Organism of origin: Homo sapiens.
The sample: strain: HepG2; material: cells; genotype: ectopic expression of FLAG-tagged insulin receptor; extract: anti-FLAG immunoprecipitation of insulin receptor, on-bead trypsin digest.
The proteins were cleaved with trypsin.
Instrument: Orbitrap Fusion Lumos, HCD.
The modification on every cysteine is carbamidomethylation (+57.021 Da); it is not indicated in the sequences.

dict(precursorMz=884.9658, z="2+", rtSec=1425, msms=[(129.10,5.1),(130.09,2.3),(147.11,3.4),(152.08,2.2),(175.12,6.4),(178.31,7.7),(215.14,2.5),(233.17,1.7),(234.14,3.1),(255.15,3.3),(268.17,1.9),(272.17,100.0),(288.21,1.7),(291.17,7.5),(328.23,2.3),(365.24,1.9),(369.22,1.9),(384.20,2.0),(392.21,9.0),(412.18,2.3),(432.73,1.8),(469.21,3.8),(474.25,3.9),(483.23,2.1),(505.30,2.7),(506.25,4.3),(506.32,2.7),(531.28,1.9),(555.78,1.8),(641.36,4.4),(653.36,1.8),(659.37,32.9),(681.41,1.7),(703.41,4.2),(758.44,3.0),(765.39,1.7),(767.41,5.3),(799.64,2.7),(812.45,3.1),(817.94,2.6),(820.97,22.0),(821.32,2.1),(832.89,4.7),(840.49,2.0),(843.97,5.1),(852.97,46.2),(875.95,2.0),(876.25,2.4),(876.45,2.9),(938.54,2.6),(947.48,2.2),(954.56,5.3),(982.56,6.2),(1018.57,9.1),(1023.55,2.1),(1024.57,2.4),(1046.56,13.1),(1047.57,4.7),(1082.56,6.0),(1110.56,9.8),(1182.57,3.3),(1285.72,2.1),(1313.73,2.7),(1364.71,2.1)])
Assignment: RVHLM[+15.9949]NPM[+15.9949]VPGLTGSK (very strong)
Calculated monoisotopic mass: 1767.9124 Da
Error: +2.6 ppm
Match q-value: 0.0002
From protein: Tyrosine--tRNA ligase, cytoplasmic (YARS1, P54577)
Species: Homo sapiens
Neutral mass: 1767.917 Da
Fragment assignments: 147.11: y1, 234.14: y2, 291.17: y3, 392.21: y4, 505.30: y5, 659.37: y7, 758.44: y8, 506.32: b4, 653.36: b5, 767.41: b6, 506.25: b8++, 1110.56: b9, 555.78: b9++, 129.10: y1-H2O, 130.09: y1-NH3, 641.36: y7-H2O, 1046.56: b9-CH4SO, 365.24: a3, 1082.56: a9, 852.97: p-CH4SO++, 875.95: p-H2O++, 876.45: p-NH3++, 268.17: int. PGL, 369.22: int. PGLT